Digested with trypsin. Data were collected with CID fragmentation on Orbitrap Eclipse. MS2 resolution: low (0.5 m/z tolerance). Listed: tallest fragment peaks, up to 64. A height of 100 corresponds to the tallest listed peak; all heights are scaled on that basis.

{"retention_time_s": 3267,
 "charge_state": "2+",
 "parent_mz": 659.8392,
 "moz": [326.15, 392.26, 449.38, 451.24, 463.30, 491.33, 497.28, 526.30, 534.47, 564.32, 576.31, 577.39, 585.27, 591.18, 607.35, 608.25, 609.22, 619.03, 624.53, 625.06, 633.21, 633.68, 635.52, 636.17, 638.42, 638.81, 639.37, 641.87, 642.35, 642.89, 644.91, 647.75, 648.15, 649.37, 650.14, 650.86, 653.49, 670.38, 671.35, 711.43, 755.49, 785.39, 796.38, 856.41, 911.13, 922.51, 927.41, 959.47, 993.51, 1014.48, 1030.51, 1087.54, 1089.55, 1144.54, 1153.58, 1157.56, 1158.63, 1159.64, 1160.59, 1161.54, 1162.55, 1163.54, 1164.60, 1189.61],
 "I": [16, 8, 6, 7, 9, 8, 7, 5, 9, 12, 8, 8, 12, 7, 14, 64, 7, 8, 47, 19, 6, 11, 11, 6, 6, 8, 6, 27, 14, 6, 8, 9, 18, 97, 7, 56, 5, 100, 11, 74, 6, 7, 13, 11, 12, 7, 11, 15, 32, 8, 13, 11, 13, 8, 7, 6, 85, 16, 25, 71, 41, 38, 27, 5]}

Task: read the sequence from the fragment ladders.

The 2+ precursor ion, m/z 659.8392, has neutral mass 1317.664 Da.

Reading the y ions from the C-terminus, with water plus a proton (19.018) as the start:
y? 670.38: +651.36 = an unresolved gap
y? 785.39: +115.01 = D
y? 856.41: +71.02 = A
y? 927.41: +71.00 = A
Delta (MH+ - last y): 391.26 = S with the terminal +304.21

b ions read from the N-terminal end; the starting point is a proton (1.007):
b1 392.26: +391.25 = S with the terminal +304.21
b2 463.30: +71.04 = A
b? 649.37: +186.07 = possibly W, or A + D, or E + G, or S + V (order not shown)
b? 796.38: +147.01 = F
b? 959.47: +163.09 = Y
b? 1030.51: +71.04 = A
b? 1087.54: +57.03 = G
b? 1144.54: +57.00 = G
Taking water and the last b ion from MH+ leaves 156.12 = R

Answer: the peptide is (+304.21)-SAADFYAGGR, with calculated mass 1317.664 Da.

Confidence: very high
Interpreted peaks:
y6	670.38
y7	785.39
y8	856.41
y9	927.41
b1	392.26
b2	463.30
b4	649.37
b5	796.38
b6	959.47
b7	1030.51
b8	1087.54
b9	1144.54
prec-H2O 2+	650.86
y6 M+1	671.35